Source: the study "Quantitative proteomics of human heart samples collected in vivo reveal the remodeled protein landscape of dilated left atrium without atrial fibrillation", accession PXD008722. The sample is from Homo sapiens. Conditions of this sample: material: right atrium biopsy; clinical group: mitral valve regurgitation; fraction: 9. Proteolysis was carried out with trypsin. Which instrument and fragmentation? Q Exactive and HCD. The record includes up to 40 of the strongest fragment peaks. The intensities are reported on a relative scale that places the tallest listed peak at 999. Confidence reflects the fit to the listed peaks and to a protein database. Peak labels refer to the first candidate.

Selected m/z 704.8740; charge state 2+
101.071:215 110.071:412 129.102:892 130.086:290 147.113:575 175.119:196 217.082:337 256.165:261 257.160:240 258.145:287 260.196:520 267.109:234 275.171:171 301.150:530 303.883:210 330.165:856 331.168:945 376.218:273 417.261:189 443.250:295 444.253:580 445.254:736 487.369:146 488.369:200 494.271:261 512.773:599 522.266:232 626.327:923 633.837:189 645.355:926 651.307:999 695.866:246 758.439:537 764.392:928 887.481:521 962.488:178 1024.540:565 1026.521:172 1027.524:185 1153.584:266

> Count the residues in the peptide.
13 amino acid residues.

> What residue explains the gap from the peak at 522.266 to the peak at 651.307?
Observed difference: 129.041. Matching residue: glutamate (E). Residue mass: 129.043.

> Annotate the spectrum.
101.07 (Q immonium), 110.07 (H immonium), 129.10 (y1-H2O), 130.09 (y1-NH3), 147.11 (y1), 256.17 (b3), 257.16 (y2-H2O), 258.15 (y2-NH3), 267.11 (internal EH), 275.17 (y2), 301.15 (internal ATQ), 376.22 (y3), 494.27 (a5), 512.77 (y9 2+), 522.27 (b5), 633.84 (y11 2+), 645.36 (y6), 651.31 (b6), 695.87 (prec-H2O 2+), 758.44 (y7), 764.39 (b7), 887.48 (y8), 962.49 (b9), 1024.54 (y9), 1153.58 (y10)

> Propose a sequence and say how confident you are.
1. AAIEHELPTATQK [99%]

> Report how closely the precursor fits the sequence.
Computed m/z 704.8752, giving -1.7 ppm error.

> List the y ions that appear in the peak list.
y1, y2, y3, y6, y7, y8, y9, y10 and y11.